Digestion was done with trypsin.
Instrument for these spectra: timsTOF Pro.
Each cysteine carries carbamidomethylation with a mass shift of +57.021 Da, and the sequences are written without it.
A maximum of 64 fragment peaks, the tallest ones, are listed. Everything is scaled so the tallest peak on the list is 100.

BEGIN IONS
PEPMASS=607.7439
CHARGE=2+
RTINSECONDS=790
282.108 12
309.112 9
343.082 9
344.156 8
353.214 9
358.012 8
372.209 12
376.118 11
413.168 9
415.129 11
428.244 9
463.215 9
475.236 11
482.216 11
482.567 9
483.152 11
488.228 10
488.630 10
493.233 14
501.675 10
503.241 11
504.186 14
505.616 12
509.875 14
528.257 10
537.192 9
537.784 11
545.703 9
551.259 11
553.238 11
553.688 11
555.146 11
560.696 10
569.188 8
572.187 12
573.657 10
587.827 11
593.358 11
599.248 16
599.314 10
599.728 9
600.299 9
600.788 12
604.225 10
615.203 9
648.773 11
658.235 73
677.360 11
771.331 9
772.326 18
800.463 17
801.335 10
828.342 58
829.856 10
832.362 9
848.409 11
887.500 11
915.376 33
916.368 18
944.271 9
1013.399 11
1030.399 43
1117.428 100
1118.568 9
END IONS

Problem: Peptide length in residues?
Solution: Residues: 10.

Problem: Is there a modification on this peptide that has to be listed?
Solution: No.

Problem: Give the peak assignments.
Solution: [(658.235, "y(4)"), (771.331, "y(5) +L"), (828.342, "y(6) +G"), (915.376, "y(7) +S"), (1030.399, "y(8) +D"), (1117.428, "y(9) +S"), (282.108, "b(3)-H2O")]

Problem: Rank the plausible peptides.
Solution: PSDSGLYCCR
Probability correct: 99%

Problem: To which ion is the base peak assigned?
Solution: You are looking at y(9) at m/z 1117.428, which corresponds to the last 9 residues (SDSGLYCCR), charge 1+.

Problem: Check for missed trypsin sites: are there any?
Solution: None were missed.

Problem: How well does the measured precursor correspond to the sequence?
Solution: A theoretical m/z of 607.7501 puts the error at -10.2 ppm.

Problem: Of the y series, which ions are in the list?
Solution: y4, y5, y6, y7, y8 and y9.